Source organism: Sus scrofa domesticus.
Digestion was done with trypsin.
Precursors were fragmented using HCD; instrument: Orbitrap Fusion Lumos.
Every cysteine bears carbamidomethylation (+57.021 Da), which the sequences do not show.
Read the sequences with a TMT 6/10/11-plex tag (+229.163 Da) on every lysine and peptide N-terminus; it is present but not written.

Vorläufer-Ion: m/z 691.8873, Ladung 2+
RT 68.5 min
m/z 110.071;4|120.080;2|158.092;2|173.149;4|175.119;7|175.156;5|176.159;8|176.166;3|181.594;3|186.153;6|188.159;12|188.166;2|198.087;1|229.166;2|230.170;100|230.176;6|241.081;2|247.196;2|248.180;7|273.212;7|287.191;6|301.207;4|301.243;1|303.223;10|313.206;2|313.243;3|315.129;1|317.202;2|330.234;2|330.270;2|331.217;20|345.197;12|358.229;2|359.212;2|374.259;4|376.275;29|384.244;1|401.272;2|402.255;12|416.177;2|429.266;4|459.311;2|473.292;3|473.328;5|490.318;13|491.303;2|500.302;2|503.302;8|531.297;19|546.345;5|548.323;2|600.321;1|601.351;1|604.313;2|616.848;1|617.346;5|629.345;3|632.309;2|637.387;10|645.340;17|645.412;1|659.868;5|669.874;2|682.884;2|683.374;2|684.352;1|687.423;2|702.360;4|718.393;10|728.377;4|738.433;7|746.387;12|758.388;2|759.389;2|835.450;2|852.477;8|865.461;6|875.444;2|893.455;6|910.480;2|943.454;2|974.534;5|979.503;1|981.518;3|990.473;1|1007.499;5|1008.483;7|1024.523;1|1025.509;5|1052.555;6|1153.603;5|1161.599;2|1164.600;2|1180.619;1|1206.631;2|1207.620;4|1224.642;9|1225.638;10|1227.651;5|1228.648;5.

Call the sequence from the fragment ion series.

Taking the precursor at m/z 691.8873 with its charge of 2+, we get a neutral mass of 1381.760 Da.

y fragments, read from the C-terminus, starting with one water and one proton (19.018):
y1 376.275: +357.257 = K(+229.16)
y2 490.318: +114.043 = N
y3 637.387: +147.069 = F
y4 738.433: +101.046 = T
y5 852.477: +114.044 = N
y6 981.518: +129.041 = E
y7 1052.555: +71.037 = A
Delta mass, final y ion to intact peptide (MH+): 330.21 = T with the terminal +229.16

Stepping through the b ions from the N-terminus, beginning from a proton (1.007):
b1 331.217: +330.210 = T with the terminal +229.16
b2 402.255: +71.038 = A
b3 531.297: +129.042 = E
b4 645.340: +114.043 = N
b5 746.387: +101.047 = T
b6 893.455: +147.068 = F
b7 1007.499: +114.044 = N
Delta (MH+ - H2O - last b): 357.26 = K(+229.16)

The peptide assignment is TAENTFNK, for which the calculated mass is 1381.761 Da.

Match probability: 0.99
Annotation: immonium F 120.080; tag ion 230.170; a1 303.223; internal AEN 315.129; b1 331.217; a2 374.259; y1 376.275; b2-H2O 384.244; b2 402.255; internal AENT 416.177; y2-NH3 473.292; y2 490.318; a3 503.302; b3 531.297; a4 617.346; y3 637.387; b4 645.340; precursor-H2O²⁺ 682.884; precursor-NH3²⁺ 683.374; a5 718.393; b5-H2O 728.377; y4 738.433; b5 746.387; y5-NH3 835.450; y5 852.477; a6 865.461; b6-H2O 875.444; b6 893.455; a7 979.503; y6 981.518; b7-NH3 990.473; b7 1007.499; y7 1052.555